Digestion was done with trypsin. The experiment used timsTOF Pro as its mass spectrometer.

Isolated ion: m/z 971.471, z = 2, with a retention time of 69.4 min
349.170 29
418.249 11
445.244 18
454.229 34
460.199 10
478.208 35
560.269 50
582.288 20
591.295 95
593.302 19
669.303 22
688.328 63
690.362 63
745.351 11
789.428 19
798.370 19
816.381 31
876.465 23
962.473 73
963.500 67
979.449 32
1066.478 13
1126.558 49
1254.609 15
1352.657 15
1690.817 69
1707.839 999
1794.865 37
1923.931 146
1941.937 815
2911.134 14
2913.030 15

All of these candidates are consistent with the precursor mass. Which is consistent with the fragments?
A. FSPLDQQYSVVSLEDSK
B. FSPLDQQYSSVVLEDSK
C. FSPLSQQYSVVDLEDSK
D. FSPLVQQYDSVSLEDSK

Result: B, FSPLDQQYSSVVLEDSK.

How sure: firm
Ions assigned:
mz,ion
349.170,y3
478.208,y4
591.295,y5
690.362,y6
789.428,y7
876.465,y8
963.500,y9
1126.558,y10
1254.609,y11
1707.839,y15
1794.865,y16
445.244,b4
560.269,b5
688.328,b6
816.381,b7
979.449,b8
1066.478,b9
460.199,y4-H2O
798.370,b7-H2O
962.473,precursor-H2O++
1941.937,precursor
454.229,int. PLDQ
582.288,int. PLDQQ
745.351,int. PLDQQY